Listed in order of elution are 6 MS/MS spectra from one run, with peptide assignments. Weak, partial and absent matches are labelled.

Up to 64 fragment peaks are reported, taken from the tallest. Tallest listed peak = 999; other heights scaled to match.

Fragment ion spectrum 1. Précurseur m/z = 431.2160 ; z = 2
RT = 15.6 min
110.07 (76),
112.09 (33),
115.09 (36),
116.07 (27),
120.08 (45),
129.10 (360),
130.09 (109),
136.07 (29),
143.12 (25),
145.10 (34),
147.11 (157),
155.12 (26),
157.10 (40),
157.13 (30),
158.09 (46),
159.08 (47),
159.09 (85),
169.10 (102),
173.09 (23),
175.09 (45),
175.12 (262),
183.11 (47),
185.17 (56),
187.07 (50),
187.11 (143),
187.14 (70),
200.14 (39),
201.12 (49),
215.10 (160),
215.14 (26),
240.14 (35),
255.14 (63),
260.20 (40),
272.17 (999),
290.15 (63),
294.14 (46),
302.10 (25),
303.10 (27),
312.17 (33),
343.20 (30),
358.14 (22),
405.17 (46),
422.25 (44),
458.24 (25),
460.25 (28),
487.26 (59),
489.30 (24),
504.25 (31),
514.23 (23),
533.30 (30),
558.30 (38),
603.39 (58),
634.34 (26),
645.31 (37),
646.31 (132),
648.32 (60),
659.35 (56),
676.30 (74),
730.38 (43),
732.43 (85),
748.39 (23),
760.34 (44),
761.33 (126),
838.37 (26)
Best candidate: MATASAPGR
Confidence: probable
Precursor mass error: +0.0 ppm
Intensity explained: 13%
Organism: Homo sapiens
Residues the ladder does not order: S5-G8
Peak annotations: 175.12 [y1], 487.26 [y5], 558.30 [y6], 659.35 [y7], 730.38 [y8], 158.09 [y1-NH3], 312.17 [y3-NH3], 175.09 [a2], 112.09 [immonium R-NH3]

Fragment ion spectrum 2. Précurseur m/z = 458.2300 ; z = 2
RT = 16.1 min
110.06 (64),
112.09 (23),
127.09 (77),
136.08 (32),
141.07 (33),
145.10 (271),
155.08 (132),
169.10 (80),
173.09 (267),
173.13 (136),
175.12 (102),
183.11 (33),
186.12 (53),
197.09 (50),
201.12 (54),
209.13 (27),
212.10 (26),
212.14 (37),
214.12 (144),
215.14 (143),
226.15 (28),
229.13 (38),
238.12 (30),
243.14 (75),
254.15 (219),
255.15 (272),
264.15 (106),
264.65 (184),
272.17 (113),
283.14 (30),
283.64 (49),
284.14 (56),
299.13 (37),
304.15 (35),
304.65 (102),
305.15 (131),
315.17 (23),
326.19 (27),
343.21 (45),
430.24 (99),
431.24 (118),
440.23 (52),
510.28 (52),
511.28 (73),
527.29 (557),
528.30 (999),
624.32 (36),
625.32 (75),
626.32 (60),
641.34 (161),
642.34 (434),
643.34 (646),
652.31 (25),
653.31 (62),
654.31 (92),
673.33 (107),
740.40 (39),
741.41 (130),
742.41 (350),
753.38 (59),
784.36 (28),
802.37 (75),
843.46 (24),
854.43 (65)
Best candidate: IETDPANR
Confidence: uncertain
Peak annotations: 175.12 [y1], 229.13 [y4++], 673.33 [y6], 802.37 [y7], 243.14 [b2], 440.23 [y4-NH3], 784.36 [y7-H2O], 215.14 [a2], 112.09 [immonium R-NH3]

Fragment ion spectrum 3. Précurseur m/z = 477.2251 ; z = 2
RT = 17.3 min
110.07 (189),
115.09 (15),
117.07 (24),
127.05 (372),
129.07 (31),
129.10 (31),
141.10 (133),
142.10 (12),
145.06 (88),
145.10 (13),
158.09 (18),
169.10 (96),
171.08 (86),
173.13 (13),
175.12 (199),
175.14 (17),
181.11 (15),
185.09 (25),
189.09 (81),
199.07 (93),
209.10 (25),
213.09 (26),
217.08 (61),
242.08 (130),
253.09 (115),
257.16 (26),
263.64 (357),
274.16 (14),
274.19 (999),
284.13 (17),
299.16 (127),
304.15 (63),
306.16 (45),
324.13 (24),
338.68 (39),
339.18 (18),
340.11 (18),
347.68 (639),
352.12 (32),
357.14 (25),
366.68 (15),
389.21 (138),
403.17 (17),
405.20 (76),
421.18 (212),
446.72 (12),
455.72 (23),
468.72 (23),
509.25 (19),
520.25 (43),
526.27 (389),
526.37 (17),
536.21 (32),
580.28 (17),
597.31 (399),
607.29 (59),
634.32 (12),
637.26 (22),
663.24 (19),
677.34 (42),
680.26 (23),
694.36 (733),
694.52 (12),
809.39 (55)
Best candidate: [Carbamyl]-TDPAHDVR
Confidence: probable
Precursor mass error: -0.6 ppm
Intensity explained: 82%
Organism: Homo sapiens
Residues the ladder does not order: none
Peak annotations: 175.12 [y1], 274.19 [y2], 389.21 [y3], 526.27 [y4], 263.64 [y4++], 597.31 [y5], 299.16 [y5++], 694.36 [y6], 347.68 [y6++], 809.39 [y7], 405.20 [y7++], 145.06 [b1], 357.14 [b3], 680.26 [b6], 158.09 [y1-NH3], 257.16 [y2-NH3], 509.25 [y4-NH3], 580.28 [y5-NH3], 677.34 [y6-NH3], 338.68 [y6-H2O++], 242.08 [b2-H2O], 117.07 [a1], 468.72 [precursor-NH3++], 141.10 [internal PA-CO], 169.10 [internal PA], 181.11 [internal AH-CO], 185.09 [internal DP-CO], 209.10 [internal AH], 213.09 [internal DP], 253.09 [internal HD], 284.13 [internal DPA], 306.16 [internal PAH], 324.13 [internal AHD], 421.18 [internal DPAH], 520.25 [internal PAHDV], 110.07 [immonium H]

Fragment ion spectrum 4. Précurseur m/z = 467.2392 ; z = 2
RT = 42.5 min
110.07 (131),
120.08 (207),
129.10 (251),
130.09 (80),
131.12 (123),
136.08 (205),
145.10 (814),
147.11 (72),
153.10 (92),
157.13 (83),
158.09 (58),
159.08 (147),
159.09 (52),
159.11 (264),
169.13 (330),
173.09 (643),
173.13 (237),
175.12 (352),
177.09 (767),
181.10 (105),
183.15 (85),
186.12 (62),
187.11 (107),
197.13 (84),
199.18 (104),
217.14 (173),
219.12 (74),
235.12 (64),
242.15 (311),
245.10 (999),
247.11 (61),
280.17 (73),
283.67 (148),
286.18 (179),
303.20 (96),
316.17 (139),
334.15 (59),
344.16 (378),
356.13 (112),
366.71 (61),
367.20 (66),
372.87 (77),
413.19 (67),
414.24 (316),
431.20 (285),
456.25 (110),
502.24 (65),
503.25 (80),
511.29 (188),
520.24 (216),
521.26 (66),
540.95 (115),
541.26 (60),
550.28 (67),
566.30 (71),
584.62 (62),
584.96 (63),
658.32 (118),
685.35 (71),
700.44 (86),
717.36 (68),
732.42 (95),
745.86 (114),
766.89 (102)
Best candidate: TALQPM[Oxidation]VSA
Confidence: probable
Precursor mass error: +0.1 ppm
Intensity explained: 39%
Organism: Homo sapiens
Residues the ladder does not order: T1-A2, S8-A9
Peak annotations: 177.09 [y2], 520.24 [y5], 173.09 [b2], 286.18 [b3], 414.24 [b4], 511.29 [b5], 658.32 [b6], 159.08 [y2-H2O], 456.25 [y5-CH4SO], 502.24 [y5-H2O], 145.10 [a2], 334.15 [internal M[Oxidation]VS], 344.16 [internal PM[Oxidation]V], 431.20 [internal PM[Oxidation]VS]

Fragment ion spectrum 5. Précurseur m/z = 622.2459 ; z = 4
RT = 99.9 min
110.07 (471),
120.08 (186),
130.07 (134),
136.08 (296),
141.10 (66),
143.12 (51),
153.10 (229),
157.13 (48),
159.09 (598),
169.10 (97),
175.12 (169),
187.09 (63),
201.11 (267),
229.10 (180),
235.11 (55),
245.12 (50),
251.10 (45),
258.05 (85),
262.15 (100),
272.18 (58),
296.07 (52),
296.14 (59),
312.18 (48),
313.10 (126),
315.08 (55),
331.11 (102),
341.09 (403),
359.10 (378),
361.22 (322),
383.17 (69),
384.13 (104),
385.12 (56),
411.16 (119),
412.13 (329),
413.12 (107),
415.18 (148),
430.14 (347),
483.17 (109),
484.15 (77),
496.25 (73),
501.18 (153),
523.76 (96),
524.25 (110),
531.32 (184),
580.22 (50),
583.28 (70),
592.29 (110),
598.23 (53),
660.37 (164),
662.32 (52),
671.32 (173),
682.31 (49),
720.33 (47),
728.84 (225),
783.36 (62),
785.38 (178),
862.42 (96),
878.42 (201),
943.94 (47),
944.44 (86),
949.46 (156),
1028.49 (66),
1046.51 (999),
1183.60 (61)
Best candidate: unidentified

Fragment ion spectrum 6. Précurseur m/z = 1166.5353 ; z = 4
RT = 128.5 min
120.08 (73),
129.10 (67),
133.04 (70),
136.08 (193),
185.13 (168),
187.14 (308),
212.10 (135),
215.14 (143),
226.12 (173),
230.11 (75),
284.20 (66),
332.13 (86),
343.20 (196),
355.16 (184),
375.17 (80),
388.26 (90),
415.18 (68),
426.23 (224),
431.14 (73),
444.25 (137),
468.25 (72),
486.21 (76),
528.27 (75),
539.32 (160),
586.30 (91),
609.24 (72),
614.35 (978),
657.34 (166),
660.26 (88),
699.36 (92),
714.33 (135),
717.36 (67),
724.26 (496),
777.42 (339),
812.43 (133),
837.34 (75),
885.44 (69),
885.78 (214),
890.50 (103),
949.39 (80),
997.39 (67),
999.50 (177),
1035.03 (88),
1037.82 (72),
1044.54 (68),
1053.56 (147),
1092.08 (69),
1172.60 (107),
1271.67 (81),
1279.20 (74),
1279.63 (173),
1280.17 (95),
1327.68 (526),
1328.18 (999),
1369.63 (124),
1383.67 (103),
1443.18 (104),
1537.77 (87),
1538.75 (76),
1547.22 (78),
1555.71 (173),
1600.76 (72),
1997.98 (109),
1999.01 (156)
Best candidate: TIQTIC[Carbamidomethyl]LPSM[Oxidation]YNDPQFGTSC[Carbamidomethyl]EITGFGKEN[Deamidated]STDYLYPEQLK
Confidence: favoured
Alternative assignments: TIQTIC[Carbamidomethyl]LP[Oxidation]SMYNDPQFGTSC[Carbamidomethyl]EITGFGKEN[Deamidated]STDYLYPEQLK (outside chance)
The peaks do not settle the modification site.
Peak annotations (best match): 388.26 [y3], 614.35 [y5], 777.42 [y6], 890.50 [y7], 1053.56 [y8], 1600.76 [y13], 1369.63 [y24++], 1443.18 [y25++], 1555.71 [y27++], 215.14 [b2], 343.20 [b3], 444.25 [b4], 717.36 [b6], 129.10 [y1-H2O], 1547.22 [y27-NH3++], 426.23 [b4-H2O], 539.32 [b5-H2O], 699.36 [b6-H2O], 812.43 [b7-H2O], 187.14 [a2], 332.13 [internal PSM[Oxidation]], 355.16 [internal PEQ], 375.17 [internal TIC[Carbamidomethyl]], 468.25 [internal PEQL], 609.24 [internal PSM[Oxidation]YN], 724.26 [internal PSM[Oxidation]YND], 120.08 [immonium F], 133.04 [immonium C(cam)], 136.08 [immonium Y]

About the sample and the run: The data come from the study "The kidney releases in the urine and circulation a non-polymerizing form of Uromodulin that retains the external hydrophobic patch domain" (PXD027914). Sample origin: Homo sapiens. Sample details: material: urine; method: Orbitrap Exploris 480, FAIMS 3 compensation voltages, 180 min gradient. The enzyme used for digestion was trypsin. The experiment used HCD for fragmentation.